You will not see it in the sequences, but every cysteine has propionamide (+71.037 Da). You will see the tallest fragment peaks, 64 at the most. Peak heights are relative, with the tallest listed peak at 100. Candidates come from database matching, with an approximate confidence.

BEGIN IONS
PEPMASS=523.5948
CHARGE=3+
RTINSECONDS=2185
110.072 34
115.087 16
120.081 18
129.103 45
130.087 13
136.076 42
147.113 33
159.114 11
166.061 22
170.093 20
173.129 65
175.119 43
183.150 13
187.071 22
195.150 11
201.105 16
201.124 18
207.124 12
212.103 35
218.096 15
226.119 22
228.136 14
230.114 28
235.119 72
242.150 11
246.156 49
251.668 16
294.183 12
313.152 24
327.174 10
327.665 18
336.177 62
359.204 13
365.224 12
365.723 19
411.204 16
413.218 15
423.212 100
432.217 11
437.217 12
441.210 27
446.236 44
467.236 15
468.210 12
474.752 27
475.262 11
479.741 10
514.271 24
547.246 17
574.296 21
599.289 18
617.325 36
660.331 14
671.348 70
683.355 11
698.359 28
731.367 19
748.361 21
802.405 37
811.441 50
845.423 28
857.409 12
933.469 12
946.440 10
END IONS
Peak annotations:
175.119: y1 +R
359.204: y3 +PS
446.236: y4 +S
574.296: y5 +Q
671.348: y6 +P
336.177: y6^2+
857.409: y8 +GE
187.071: b2 +AD
327.174: y6-18^2+
327.665: y6-17^2+
228.136: int. GIG
313.152: int. PQS
ID: ADLNQGIGEPQSPSR
Estimated probability: 99%
Monoisotopic mass: 1567.7590 Da
Bonds covered: 7 of 14
Taxon: Bos taurus
Residues whose order the peaks leave open: A1-D2, L3-I7, G8-E9, P13-S14

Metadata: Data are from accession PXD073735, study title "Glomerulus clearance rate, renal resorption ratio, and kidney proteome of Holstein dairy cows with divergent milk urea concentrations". Taxon: Bos taurus. Experimental condition: strain: German Holstein; material: kidney cortex and medulla; medium: total mixed ration, 15% crude protein. Digested with trypsin. Instrument: Q Exactive HF.